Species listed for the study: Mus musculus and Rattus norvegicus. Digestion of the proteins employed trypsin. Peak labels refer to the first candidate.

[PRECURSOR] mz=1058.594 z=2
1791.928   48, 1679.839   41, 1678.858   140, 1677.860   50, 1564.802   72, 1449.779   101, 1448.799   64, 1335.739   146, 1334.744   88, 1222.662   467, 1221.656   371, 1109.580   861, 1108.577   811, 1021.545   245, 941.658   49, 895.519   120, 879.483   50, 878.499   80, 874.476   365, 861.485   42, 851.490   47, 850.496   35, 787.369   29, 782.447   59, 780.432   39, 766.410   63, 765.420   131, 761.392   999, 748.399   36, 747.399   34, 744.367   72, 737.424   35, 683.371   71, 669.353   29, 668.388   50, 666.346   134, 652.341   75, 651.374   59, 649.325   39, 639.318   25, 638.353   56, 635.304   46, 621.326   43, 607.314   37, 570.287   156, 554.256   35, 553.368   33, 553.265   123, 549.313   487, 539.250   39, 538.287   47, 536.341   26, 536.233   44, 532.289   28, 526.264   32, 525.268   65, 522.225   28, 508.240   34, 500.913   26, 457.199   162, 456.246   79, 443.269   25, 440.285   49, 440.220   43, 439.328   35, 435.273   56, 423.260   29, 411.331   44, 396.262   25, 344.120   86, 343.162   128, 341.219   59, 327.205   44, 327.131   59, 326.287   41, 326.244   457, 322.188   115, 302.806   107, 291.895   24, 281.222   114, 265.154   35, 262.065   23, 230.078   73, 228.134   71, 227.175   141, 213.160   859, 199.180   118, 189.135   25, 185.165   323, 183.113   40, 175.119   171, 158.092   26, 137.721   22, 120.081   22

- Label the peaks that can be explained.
  m/z 120.081: imm(F)
m/z 158.092: y1-NH3
m/z 175.119: y1
m/z 185.165: a2
m/z 199.180: int(LI-CO)
m/z 213.160: b2
m/z 227.175: int(LI)
m/z 228.134: int(LN)
m/z 230.078: int(ND)
m/z 322.188: y2
m/z 326.244: b3
m/z 327.131: int(PDN)
m/z 341.219: int(ILN)
m/z 343.162: int(LND)
m/z 344.120: int(NDN)
m/z 411.331: a4
m/z 435.273: y3
m/z 439.328: b4
m/z 456.246: int(ILND)
m/z 532.289: y4-NH3
m/z 536.341: b5-NH3
m/z 549.313: y4
m/z 553.368: b5
m/z 651.374: b6-NH3
m/z 668.388: b6
m/z 744.367: y6-NH3
m/z 761.392: y6
m/z 765.420: b7-NH3
m/z 782.447: b7
m/z 874.476: y7
m/z 878.499: b8-NH3
m/z 895.519: b8
m/z 1021.545: y8
m/z 1108.577: y9
m/z 1109.580: y9 13C
m/z 1221.656: y10
m/z 1222.662: y10 13C
m/z 1334.744: y11
m/z 1448.799: y12
m/z 1677.860: y14

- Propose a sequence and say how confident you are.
  VLILNDNLISFLPDNIFR
Conf.: confident, 99%
Could also be: -

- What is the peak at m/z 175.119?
  m/z 175.119 = y1; the last residue (R), charge 1+.